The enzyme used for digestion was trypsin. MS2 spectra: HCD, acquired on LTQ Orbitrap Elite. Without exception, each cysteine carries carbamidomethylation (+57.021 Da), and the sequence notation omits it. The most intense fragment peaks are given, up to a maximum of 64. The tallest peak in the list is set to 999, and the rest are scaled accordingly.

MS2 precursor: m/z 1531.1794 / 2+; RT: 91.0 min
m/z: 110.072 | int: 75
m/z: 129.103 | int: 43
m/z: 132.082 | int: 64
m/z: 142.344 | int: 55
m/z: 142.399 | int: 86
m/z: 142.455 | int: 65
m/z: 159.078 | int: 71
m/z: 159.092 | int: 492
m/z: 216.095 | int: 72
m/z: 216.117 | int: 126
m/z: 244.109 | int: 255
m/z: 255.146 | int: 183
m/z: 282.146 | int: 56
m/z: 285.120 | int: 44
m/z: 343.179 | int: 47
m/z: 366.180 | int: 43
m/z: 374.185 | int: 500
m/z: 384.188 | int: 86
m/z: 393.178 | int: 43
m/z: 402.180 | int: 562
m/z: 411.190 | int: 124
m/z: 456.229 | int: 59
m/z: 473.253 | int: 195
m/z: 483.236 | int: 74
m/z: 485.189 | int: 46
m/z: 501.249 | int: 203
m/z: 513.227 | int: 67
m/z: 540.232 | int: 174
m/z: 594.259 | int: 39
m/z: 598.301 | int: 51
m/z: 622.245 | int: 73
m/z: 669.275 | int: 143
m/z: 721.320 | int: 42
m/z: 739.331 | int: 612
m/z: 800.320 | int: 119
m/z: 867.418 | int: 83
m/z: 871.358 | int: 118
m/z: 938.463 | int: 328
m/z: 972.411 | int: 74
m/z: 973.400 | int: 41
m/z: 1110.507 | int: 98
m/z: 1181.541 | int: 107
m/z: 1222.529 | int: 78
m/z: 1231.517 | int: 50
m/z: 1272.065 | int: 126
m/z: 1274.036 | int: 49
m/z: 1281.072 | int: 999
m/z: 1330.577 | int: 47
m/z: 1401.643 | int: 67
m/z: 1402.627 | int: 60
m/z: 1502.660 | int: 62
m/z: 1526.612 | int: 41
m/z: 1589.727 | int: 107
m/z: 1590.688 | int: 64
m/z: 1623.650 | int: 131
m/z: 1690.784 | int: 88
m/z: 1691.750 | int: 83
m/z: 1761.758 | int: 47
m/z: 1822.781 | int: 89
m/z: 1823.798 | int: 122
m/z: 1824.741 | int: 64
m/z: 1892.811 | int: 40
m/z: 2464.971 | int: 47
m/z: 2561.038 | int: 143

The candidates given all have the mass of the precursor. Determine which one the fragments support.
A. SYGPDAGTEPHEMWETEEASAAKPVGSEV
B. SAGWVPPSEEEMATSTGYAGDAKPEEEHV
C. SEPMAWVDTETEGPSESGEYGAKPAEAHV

Candidate B. How many b and y ions does each candidate match? 0 for A, 21 for B and 1 for C.

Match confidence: very strong, 99%
Peaks accounted for: 110.072 (immonium H), 159.078 (b2), 159.092 (immonium W), 216.095 (b3), 244.109 (GW internal), 255.146 (y2), 282.146 (PPS internal), 343.179 (GWV internal), 366.180 (y3-H2O), 374.185 (a4), 384.188 (y3), 393.178 (TGYA internal), 402.180 (b4), 411.190 (PPSE internal), 473.253 (a5), 483.236 (b5-H2O), 485.189 (PEEE internal), 501.249 (b5), 513.227 (y4), 540.232 (PPSEE internal), 598.301 (b6), 622.245 (PEEEH internal), 669.275 (PPSEEE internal), 721.320 (y6-H2O), 739.331 (y6), 867.418 (y7), 938.463 (y8), 1110.507 (y10), 1181.541 (y11), 1272.065 (y24-H2O²⁺), 1281.072 (y24²⁺), 1330.577 (y25²⁺), 1401.643 (y13), 1502.660 (y14), 1589.727 (y15), 1690.784 (y16), 1761.758 (y17), 1892.811 (y18)